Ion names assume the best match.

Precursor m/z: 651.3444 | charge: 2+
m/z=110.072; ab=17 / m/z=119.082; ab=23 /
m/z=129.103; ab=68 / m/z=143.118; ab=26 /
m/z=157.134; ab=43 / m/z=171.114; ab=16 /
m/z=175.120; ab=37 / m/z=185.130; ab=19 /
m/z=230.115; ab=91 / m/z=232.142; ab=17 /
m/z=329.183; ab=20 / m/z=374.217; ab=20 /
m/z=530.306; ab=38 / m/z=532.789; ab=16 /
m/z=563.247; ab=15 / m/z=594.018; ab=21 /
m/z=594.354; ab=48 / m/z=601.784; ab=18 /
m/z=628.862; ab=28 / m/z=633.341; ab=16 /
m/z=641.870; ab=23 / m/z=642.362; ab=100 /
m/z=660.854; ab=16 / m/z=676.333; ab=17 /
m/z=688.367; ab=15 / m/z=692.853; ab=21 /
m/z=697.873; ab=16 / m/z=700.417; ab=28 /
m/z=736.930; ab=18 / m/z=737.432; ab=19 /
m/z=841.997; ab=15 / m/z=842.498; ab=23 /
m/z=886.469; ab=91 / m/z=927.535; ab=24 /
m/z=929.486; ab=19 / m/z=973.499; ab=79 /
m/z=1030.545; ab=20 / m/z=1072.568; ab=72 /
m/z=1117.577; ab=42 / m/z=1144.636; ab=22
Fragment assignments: 175.12 [y1], 232.14 [y2], 563.25 [y5], 676.33 [y6], 886.47 [y8], 973.50 [y9], 1072.57 [y10], 230.12 [b2], 329.18 [b3]
Match: TQVSPILSEDGR
Posterior probability: 99%
Could also be: none
Modifications: none | Formula: C54H92N16O21 | Calculated monoisotopic mass: 1300.6623 Da | Matched intensity: 34% | Bonds covered: 7 of 11 | From protein: histidine kinase (DEACI_0176, A0A8S0Y4C4) | Protein positions: 197-208 | Observed mass: 1300.674 Da

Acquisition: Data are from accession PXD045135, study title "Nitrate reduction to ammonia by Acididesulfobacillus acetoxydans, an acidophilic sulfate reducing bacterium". Derived from Acididesulfobacillus acetoxydans. The sample: strain: DSM 29876; material: cells; medium: anoxic basal medium with glycerol and yeast extract; time: mid-exponential phase; treatment: nitrate as electron acceptor (20 mM nitrate). The digestion used trypsin. How were the spectra acquired? On Orbitrap Exploris 480, using HCD.